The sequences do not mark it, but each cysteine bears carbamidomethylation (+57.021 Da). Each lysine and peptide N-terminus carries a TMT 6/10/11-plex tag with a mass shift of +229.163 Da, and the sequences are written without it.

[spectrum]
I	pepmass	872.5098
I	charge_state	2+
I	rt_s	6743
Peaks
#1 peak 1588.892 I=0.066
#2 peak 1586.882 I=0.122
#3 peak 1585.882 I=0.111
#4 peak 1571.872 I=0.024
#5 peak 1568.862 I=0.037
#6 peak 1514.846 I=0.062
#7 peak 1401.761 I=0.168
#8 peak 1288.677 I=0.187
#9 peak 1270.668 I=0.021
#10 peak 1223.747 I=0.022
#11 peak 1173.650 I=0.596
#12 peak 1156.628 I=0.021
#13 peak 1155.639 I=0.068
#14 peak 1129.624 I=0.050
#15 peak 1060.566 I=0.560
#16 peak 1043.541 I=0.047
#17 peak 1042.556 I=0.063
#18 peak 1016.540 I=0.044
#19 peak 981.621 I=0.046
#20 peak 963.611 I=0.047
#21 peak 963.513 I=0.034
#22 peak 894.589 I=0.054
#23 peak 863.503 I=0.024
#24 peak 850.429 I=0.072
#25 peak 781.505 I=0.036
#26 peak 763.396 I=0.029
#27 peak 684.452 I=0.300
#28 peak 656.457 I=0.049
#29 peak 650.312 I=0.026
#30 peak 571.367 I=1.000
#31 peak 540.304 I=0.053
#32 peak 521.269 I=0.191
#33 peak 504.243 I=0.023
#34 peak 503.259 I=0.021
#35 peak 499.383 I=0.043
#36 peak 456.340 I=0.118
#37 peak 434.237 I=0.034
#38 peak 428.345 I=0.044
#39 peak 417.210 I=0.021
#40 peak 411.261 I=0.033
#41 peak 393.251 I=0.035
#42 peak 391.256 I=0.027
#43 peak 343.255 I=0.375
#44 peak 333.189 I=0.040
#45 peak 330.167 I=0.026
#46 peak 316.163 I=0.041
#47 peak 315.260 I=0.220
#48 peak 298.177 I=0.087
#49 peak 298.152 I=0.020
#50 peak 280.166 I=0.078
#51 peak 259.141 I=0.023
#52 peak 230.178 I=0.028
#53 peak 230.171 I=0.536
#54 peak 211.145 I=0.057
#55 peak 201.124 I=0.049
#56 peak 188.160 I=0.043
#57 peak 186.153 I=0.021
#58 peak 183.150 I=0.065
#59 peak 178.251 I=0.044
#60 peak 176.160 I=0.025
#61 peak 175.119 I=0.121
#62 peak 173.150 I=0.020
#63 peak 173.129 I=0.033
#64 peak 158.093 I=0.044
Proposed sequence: LIDIPISLESTGTR
Confidence: near certain, 99%
Modified residues: only the fixed ones
Elemental formula: C74[13C]4H135N18[15N]O25
Monoisotopic mass: 1742.9981 Da
Mass error: +4.0 ppm
Share of listed intensity explained: 88%
Bond coverage: 12 of 13
Source protein: ATPase AAA-type core domain-containing protein (Dhaf_4680, B8FXS6)
Taxon: Desulfitobacterium hafniense
Precursor neutral mass: 1743.005 Da
Fragment ions:
y1: 175.12
y3: 333.19
y4: 434.24
y5: 521.27
y6: 650.31
y7: 763.40
y8: 850.43
y9: 963.51
y10: 1060.57
y11: 1173.65
y12: 1288.68
y13: 1401.76
b1: 343.26
b2: 456.34
b3: 571.37
b4: 684.45
b5: 781.51
b6: 894.59
b7: 981.62
b9: 1223.75
y1-NH3: 158.09
y2-NH3: 259.14
y3-NH3: 316.16
y4-NH3: 417.21
y5-H2O: 503.26
y5-NH3: 504.24
y10-H2O: 1042.56
y10-NH3: 1043.54
y11-H2O: 1155.64
y11-NH3: 1156.63
y12-H2O: 1270.67
b7-H2O: 963.61
a1: 315.26
a2: 428.35
a4: 656.46
precursor-H2O++: 863.50
int. IS-CO: 173.13
int. IP-CO: 183.15
int. IS: 201.12
int. IP: 211.15
int. PIS-H2O: 280.17
int. PIS: 298.18
int. SLE: 330.17
int. IPIS: 411.26
int. PISLE: 540.30
tag ion: 230.17

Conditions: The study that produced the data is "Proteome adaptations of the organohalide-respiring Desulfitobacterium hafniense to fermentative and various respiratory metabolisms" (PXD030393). Source organism: Desulfitobacterium hafniense DCB-2. The digest was prepared with trypsin. Setup: Orbitrap Fusion Lumos, HCD.